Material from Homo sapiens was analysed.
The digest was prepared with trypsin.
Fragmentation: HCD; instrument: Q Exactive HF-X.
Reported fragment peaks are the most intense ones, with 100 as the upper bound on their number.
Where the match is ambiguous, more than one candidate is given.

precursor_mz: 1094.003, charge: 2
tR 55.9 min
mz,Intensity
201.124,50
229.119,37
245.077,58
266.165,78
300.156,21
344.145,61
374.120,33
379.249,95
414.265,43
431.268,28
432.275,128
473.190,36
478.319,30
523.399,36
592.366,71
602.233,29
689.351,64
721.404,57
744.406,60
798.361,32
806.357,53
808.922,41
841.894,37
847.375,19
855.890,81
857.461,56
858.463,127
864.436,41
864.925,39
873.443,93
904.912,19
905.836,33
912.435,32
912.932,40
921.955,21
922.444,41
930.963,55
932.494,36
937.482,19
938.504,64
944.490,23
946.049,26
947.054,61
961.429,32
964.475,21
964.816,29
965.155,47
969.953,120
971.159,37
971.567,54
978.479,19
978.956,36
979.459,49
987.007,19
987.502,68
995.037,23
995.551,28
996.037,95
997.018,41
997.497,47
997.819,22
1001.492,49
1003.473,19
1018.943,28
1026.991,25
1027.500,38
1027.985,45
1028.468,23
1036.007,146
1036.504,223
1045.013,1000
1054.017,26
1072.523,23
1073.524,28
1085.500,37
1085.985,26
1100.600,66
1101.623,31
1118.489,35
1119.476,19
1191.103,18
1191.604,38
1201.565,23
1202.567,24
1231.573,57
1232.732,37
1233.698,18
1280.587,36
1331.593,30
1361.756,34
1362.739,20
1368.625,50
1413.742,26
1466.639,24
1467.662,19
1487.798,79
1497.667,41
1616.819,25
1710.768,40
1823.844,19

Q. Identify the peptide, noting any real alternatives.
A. DLDEEGS[Phospho]EK[Label:2H(4)]ELHENVLDK[Label:2H(4)] (confidence 0.99)

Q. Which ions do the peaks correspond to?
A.
- y_2, 266.165
- y_3, 379.249
- y_4, 478.319
- y_5, 592.366
- y_6, 721.404
- y_7, 858.463
- y_9, 1100.600
- y_10, 1232.732
- y_11, 1361.756
- y_15^2+, 922.444
- y_17^2+, 1036.504
- b_2, 229.119
- b_3, 344.145
- b_4, 473.190
- b_5, 602.233
- b_16^2+, 961.429
- b_17^2+, 1018.943
- y_13-98, 1487.798
- y_13-98^2+, 744.406
- y_14-98, 1616.819
- y_14-98^2+, 808.922
- y_15-98^2+, 873.443
- y_16-98^2+, 930.963
- y_17-98^2+, 987.502
- y_17-18^2+, 1027.500
- y_17-17^2+, 1027.985
- b_10-98, 1118.489
- b_11-98, 1231.573
- b_12-98, 1368.625
- b_13-98, 1497.667
- b_14-98^2+, 806.357
- b_15-98, 1710.768
- b_15-98^2+, 855.890
- b_16-98, 1823.844
- b_16-98^2+, 912.435
- b_17-98^2+, 969.953
- a_2, 201.124
- p-98^2+, 1045.013
- p-17^2+, 1085.500
- int(DE), 245.077
- int(DEE), 374.120
- b_16-98^2+ M+1, 912.932

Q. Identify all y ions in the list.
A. y2, y3, y4, y5, y6, y7, y9, y10, y11, y15 and y17.

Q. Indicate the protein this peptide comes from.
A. 17S U2 SnRNP complex component HTATSF1 (HTATSF1, O43719), residues 573 to 590.

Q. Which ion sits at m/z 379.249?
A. For m/z 379.249, the assignment is y_3: the last 3 residues (LDK), charge 1+.

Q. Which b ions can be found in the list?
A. b2, b3, b4, b5, b16 and b17.